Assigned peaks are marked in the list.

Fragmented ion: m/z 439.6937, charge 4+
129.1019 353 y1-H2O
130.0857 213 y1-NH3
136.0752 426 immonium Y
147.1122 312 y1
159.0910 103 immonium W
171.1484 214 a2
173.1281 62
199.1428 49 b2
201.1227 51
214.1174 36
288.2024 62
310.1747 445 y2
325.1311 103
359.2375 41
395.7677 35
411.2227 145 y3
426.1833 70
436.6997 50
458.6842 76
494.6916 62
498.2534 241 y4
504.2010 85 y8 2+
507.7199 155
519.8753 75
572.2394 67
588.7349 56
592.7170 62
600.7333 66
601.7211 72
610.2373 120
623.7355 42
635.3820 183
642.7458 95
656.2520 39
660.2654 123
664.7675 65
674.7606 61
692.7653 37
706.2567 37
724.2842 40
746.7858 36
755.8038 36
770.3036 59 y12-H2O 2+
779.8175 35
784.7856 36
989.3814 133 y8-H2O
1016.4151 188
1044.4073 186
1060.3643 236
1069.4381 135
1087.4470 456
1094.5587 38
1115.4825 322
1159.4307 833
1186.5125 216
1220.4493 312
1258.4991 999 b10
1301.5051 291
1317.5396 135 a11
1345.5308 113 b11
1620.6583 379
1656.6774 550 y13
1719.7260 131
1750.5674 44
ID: VVNSYWLNEDSTYK with a calcium ion in place of two protons (+37.947 Da); the site is not settled [probable, 90%]

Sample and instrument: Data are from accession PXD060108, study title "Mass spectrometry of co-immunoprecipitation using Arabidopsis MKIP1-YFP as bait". The sample was obtained from Arabidopsis thaliana. Sample conditions: strain: Col-0; extract: anti-YFP co-immunoprecipitate. The proteins underwent trypsin digestion. Data acquired on Q Exactive. Processing: isotope clusters collapsed and converted to charge 1; other peaks left as measured.